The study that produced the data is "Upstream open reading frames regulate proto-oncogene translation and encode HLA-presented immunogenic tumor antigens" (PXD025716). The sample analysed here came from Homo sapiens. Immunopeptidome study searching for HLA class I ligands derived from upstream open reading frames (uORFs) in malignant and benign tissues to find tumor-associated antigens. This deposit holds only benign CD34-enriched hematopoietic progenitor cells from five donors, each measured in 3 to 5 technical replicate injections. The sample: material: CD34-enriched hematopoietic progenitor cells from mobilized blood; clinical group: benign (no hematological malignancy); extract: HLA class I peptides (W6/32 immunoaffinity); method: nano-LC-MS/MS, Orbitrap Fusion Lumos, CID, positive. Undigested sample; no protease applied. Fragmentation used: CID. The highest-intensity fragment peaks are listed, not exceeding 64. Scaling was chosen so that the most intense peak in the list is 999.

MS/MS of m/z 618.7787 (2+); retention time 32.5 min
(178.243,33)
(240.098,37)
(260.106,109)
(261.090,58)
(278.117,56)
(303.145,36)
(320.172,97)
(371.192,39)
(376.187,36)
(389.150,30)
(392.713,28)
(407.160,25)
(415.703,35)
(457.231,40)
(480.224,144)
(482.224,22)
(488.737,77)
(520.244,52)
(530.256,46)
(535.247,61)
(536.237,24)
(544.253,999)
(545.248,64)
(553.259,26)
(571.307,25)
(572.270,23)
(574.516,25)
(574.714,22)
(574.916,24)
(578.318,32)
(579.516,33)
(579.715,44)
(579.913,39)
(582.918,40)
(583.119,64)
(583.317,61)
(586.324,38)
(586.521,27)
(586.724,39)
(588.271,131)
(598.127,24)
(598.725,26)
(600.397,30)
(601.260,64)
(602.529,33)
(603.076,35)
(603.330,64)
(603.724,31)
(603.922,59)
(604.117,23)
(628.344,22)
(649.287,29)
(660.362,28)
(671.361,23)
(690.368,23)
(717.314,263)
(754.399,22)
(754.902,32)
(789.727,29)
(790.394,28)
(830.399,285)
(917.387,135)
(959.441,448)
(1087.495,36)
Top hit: YRHMELEQM
Match confidence: 0.99
Molecular formula: C52H81N15O16S2
Precursor mass error: +0.1 ppm
Backbone bonds with an ion: 7 of 8
Taxon: Homo sapiens
Residues the ladder does not order: Y1-R2
Annotation:
278.117,y2
407.160,y3
520.244,y4
649.287,y5
917.387,y7
320.172,b2
457.231,b3
588.271,b4
717.314,b5
830.399,b6
415.703,b6 2+
959.441,b7
480.224,b7 2+
1087.495,b8
544.253,b8 2+
260.106,y2-H2O
261.090,y2-NH3
389.150,y3-H2O
303.145,b2-NH3
535.247,b8-H2O 2+
371.192,internal LEQ